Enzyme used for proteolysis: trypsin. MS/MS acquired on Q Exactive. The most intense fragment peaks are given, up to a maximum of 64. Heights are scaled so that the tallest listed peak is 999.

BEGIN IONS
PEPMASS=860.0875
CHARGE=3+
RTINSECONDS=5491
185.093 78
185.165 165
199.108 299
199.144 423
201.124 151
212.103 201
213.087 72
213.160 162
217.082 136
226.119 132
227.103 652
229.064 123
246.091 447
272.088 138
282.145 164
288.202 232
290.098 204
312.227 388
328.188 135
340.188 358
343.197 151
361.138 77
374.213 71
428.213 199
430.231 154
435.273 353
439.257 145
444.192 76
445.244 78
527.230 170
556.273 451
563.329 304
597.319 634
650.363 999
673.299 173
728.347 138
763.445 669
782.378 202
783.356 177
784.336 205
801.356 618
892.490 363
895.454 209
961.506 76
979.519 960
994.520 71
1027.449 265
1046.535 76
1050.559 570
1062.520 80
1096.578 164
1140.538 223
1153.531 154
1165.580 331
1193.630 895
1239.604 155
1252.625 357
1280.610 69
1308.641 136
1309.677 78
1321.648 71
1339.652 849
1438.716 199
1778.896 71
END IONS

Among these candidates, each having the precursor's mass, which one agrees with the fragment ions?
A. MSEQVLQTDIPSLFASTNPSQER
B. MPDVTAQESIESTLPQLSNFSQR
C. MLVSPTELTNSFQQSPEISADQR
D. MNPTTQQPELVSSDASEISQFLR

MNPTTQQPELVSSDASEISQFLR, option D. Per candidate, the matched b and y ions number 0 for A, 0 for B, 0 for C and 19 for D.

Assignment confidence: almost certain
Explained peaks:
  288.202 y2+
  435.273 y3+
  563.329 y4+
  650.363 y5+
  763.445 y6+
  892.490 y7+
  979.519 y8+
  1050.559 y9+
  1165.580 y10+
  1252.625 y11+
  1339.652 y12+
  1438.716 y13+
  246.091 b2+
  444.192 b4+
  673.299 b6+
  801.356 b7+
  1027.449 b9+
  1140.538 b10+
  1239.604 b11+
  961.506 y8-H2O+
  1321.648 y12-H2O+
  229.064 b2-NH3+
  527.230 b5-H2O+
  784.336 b7-NH3+
  185.165 internal LV-CO
  199.108 internal PT
  201.124 internal IS
  212.103 internal NP
  213.160 internal LV
  217.082 internal SE
  226.119 internal QP
  227.103 internal PE
  272.088 internal SSD-H2O
  290.098 internal SSD
  340.188 internal PEL
  361.138 internal SSDA
  428.213 internal PTTQ
  439.257 internal PELV
  556.273 internal PTTQQ